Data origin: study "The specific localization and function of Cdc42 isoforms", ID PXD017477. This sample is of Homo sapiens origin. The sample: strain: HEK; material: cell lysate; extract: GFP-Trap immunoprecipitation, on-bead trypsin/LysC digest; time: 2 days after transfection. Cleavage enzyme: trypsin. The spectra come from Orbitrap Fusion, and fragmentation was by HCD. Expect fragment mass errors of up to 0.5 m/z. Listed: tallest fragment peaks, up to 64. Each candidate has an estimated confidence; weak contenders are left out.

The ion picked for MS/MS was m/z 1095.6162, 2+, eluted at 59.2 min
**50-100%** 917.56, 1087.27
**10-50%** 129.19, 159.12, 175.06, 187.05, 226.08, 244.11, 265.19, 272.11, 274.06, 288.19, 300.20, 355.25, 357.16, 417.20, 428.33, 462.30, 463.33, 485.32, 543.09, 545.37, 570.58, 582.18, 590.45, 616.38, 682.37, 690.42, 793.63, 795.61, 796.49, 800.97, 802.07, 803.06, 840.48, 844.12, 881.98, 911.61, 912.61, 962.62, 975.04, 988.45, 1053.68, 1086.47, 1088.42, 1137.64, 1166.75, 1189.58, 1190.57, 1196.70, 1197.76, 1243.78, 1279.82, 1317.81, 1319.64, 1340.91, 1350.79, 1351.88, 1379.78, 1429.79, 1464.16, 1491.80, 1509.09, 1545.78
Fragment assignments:
mz,ion
175.06,y1
288.19,y2
417.20,y3
545.37,y4
682.37,y5
795.61,y6
1053.68,y8
1166.75,y9
1279.82,y10
1350.79,y11
881.98,y15++
917.56,y16++
975.04,y17++
357.16,b3
428.33,b4
485.32,b5
840.48,b8
911.61,b9
1137.64,b11
582.18,b6-NH3
1491.80,b14-NH3
1086.47,p-H2O++
1351.88,y11 isotope
Top candidate: KLDAGNQLALIEELHKEIR (confident, 99%)
Modifications: none
Precursor error: +0.5 ppm
Share of listed intensity explained: 42%
Cleavages seen: 14 of 18